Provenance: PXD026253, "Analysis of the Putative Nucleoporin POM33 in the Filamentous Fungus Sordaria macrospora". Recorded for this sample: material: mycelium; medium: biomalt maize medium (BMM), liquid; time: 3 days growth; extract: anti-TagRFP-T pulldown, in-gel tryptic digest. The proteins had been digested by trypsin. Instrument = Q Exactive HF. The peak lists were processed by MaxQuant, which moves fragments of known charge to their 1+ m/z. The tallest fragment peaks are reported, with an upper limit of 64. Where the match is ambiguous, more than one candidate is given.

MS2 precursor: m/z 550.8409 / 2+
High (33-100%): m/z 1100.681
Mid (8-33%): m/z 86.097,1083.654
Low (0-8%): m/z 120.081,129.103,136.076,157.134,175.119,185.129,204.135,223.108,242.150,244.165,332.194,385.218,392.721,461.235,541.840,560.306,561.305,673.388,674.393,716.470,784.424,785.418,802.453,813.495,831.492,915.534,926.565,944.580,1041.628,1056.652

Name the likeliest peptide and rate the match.
RLDTLTLLR
Confidence: confident, 99%
Other candidates: none close

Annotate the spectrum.
m/z 175.119: y1
m/z 716.470: y6
m/z 831.492: y7
m/z 944.580: y8
m/z 385.218: b3
m/z 813.495: b7
m/z 926.565: b8
m/z 541.840: precursor-H2O++
m/z 1100.681: precursor
m/z 86.097: immonium L/I

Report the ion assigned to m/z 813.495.
The peak at m/z 813.495 is b7: the first 7 residues (RLDTLTL), charge 1+.